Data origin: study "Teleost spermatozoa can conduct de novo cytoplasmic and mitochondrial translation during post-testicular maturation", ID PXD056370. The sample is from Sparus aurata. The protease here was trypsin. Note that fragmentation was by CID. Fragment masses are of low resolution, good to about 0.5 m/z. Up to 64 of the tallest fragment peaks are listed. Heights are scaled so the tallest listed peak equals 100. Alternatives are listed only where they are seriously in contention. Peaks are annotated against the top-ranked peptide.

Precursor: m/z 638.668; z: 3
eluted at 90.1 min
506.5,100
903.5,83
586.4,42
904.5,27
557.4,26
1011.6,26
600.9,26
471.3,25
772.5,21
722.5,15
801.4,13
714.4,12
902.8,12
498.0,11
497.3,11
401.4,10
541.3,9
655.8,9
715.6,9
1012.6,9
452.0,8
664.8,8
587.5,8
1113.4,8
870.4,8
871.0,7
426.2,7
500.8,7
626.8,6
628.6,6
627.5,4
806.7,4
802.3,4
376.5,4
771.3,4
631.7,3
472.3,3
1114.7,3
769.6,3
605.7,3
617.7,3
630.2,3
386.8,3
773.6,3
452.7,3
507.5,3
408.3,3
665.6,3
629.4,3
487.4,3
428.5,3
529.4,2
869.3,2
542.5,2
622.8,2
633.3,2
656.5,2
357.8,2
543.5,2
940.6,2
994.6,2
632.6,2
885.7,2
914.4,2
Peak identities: [(471.3, "y4"), (714.4, "y6"), (801.4, "y7"), (401.4, "y7^2"), (1011.6, "y9"), (506.5, "y9^2"), (428.5, "b2"), (529.4, "b3"), (772.5, "b6"), (903.5, "b7"), (557.4, "b9^2"), (722.5, "b12^2"), (994.6, "y9-17"), (497.3, "y9-18^2"), (586.4, "b4 or y5"), (655.8, "b11-18^2 or y12-18^2"), (664.8, "y12^2 or b11^2"), (472.3, "y4 isotope"), (773.6, "b6 isotope"), (802.3, "y7 isotope"), (904.5, "b7 isotope"), (1012.6, "y9 isotope")]
Best candidate: [+229.1629]-VVTGEGMPLSQDPAQR
P(correct): 0.99
Elemental formula: C78[13C]4H137N22[15N]O27S
Intensity explained: 69%
Cleavages seen: 7 of 15
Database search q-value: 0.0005
Measured neutral mass: 1912.982 Da